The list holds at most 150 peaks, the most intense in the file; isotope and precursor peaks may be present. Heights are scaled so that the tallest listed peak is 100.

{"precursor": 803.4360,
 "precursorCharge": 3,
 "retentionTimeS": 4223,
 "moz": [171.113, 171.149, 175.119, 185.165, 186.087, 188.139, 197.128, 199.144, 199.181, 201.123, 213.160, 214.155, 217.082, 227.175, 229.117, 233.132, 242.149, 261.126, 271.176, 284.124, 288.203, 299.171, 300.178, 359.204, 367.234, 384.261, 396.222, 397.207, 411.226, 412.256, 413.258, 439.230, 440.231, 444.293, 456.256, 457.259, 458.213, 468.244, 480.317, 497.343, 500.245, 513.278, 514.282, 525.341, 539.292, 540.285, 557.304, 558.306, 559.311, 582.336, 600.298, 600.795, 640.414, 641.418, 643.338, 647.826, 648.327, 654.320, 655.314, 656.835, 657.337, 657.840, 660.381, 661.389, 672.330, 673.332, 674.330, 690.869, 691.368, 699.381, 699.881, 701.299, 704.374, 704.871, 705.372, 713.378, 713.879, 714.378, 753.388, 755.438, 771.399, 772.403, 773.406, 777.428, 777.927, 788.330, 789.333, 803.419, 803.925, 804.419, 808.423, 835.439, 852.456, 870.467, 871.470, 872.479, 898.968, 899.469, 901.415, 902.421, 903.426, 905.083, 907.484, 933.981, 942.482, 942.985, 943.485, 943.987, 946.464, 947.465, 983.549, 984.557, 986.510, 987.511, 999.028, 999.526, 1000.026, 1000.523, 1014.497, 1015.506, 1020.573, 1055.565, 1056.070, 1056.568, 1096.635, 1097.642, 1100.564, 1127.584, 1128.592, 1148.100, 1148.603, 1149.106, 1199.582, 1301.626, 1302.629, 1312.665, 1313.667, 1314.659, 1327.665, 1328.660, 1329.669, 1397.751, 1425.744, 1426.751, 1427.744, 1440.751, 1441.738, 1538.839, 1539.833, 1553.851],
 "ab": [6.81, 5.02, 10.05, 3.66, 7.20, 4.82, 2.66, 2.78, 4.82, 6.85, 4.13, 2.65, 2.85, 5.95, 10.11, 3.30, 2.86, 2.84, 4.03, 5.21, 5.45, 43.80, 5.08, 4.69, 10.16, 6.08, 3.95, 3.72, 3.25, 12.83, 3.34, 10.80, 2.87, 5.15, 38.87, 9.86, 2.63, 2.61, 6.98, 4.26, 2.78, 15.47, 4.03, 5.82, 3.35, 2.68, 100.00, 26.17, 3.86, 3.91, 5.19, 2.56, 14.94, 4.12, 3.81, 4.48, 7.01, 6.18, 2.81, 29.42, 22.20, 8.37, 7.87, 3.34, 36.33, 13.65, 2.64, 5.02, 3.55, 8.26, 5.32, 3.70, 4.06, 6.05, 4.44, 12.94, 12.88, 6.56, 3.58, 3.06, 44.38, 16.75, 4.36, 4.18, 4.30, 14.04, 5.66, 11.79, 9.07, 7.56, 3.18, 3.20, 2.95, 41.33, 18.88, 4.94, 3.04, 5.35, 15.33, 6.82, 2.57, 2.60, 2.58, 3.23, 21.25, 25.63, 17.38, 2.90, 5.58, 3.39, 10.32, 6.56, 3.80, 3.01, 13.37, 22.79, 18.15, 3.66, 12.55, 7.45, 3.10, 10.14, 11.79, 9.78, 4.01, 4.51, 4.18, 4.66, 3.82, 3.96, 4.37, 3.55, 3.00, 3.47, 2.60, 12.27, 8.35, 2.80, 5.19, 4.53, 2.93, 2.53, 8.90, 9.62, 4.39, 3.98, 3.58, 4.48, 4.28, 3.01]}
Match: LGQLLSQDRWDLIVVDTPPSR
Reliability: 99%
Modified residues: none
Molecular formula: C107H174N30O33
Calculated mass: 2407.2860 Da
Share of listed intensity explained: 76%
Bond coverage: 17 of 20
From protein: ATPase BagB (bagB, I6Y498)
Location: 139-159
Precursor neutral mass: 2407.286 Da
Stretches of unproven order: Q7-D8, W10-D11, P19-S20
Explained peaks: 175.12 -> y1 +R | 359.20 -> y3 +PS | 456.26 -> y4 +P | 557.30 -> y5 +T | 672.33 -> y6 +D | 771.40 -> y7 +V | 870.47 -> y8 +V | 983.55 -> y9 +I | 1096.64 -> y10 +L | 1397.75 -> y12 +WD | 699.38 -> y12(2+) | 1553.85 -> y13 +R | 777.43 -> y13(2+) | 898.97 -> y15(2+) +QD | 942.48 -> y16(2+) +S | 999.03 -> y17(2+) +L | 1055.57 -> y18(2+) +L | 1148.10 -> y20(2+) +GQ | 171.11 -> b2 +LG | 299.17 -> b3 +Q | 412.26 -> b4 +L | 525.34 -> b5 +L | 1312.67 -> b11 | 656.84 -> b11(2+) | 1425.74 -> b12 +L | 713.38 -> b12(2+) | 1538.84 -> b13 +I | 439.23 -> y4-NH3 | 539.29 -> y5-H2O | 654.32 -> y6-H2O | 753.39 -> y7-H2O | 852.46 -> y8-H2O | 690.87 -> y12-NH3(2+) | 647.83 -> b11-H2O(2+) | 648.33 -> b11-NH3(2+) | 704.37 -> b12-H2O(2+) | 704.87 -> b12-NH3(2+) | 271.18 -> a3 | 384.26 -> a4 | 497.34 -> a5 | 171.15 -> VV-CO internal | 185.17 -> IV-CO internal | 186.09 -> GQ internal | 199.14 -> VV internal | 199.18 -> LL-CO internal | 201.12 -> LS internal | 213.16 -> IV internal | 214.16 -> QL-CO internal | 217.08 -> DT internal | 227.18 -> LL internal | 229.12 -> DL internal | 242.15 -> QL internal | 458.21 -> DRW internal | 300.18 -> b3 iso1 | 413.26 -> b4 iso1 | 440.23 -> y4-NH3 iso1 | 457.26 -> y4 iso1 | 558.31 -> y5 iso1 | 559.31 -> y5 iso2 | 655.31 -> y6-H2O iso1 | 657.34 -> b11(2+) iso1 | 657.84 -> b11(2+) iso2 | 673.33 -> y6 iso1 | 674.33 -> y6 iso2 | 691.37 -> y12-NH3(2+) iso1 | 699.88 -> y12(2+) iso1 | 705.37 -> b12-NH3(2+) iso1 | 713.88 -> b12(2+) iso1 | 714.38 -> b12(2+) iso2 | 772.40 -> y7 iso1 | 773.41 -> y7 iso2 | 777.93 -> y13(2+) iso1 | 871.47 -> y8 iso1 | 872.48 -> y8 iso2 | 899.47 -> y15(2+) iso1 | 942.99 -> y16(2+) iso1 | 943.49 -> y16(2+) iso2 | 943.99 -> y16(2+) iso3 | 984.56 -> y9 iso1 | 999.53 -> y17(2+) iso1 | 1000.03 -> y17(2+) iso2 | 1000.52 -> y17(2+) iso3 | 1056.07 -> y18(2+) iso1 | 1056.57 -> y18(2+) iso2 | 1097.64 -> y10 iso1 | 1148.60 -> y20(2+) iso1 | 1149.11 -> y20(2+) iso2 | 1313.67 -> b11 iso1 | 1314.66 -> b11 iso2 | 1426.75 -> b12 iso1 | 1427.74 -> b12 iso2 | 1539.83 -> b13 iso1

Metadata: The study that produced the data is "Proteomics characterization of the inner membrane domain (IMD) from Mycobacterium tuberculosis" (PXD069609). Sample origin: Mycobacterium tuberculosis TBR27. The sample: material: inner membrane domain fraction; medium: Middlebrook 7H9 with OADC. Digest: trypsin. The peptides were measured on Q Exactive.